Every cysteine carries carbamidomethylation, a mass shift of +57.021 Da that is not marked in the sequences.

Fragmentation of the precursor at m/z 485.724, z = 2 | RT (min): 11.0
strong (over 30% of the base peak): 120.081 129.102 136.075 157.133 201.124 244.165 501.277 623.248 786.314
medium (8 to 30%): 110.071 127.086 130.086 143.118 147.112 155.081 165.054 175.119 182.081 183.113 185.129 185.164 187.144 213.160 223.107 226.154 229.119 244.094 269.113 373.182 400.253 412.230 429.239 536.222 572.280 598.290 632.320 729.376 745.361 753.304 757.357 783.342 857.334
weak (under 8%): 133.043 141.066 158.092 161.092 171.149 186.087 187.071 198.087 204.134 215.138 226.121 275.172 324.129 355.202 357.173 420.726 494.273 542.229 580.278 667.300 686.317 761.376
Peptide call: LAYSSCNR (confidence 95%)
Elemental formula: C39H63N13O14S
Calculated monoisotopic mass: 969.4338 Da
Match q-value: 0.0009
Precursor neutral mass: 969.433 Da
Annotation: 133.043: imm C(cam), 136.075: imm Y, 157.133: a2, 158.092: y1-NH3, 175.119: y1, 185.129: b2, 536.222: y4, 623.248: y5, 786.314: y6

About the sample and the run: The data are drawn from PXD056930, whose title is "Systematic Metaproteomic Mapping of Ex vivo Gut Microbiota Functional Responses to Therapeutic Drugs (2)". Ex vivo fecal microbiota cultured with drugs; proteins trypsin-digested; label-free nanoLC-MS/MS on C18 tip column, 1 h gradient, Orbitrap Exploris 480, DDA top-15 HCD. Sample details: organism: human gut metagenome; material: feces (ex vivo cultured gut microbiota). Proteins were digested with trypsin. The instrument was Orbitrap Exploris 480, and the fragmentation method was HCD.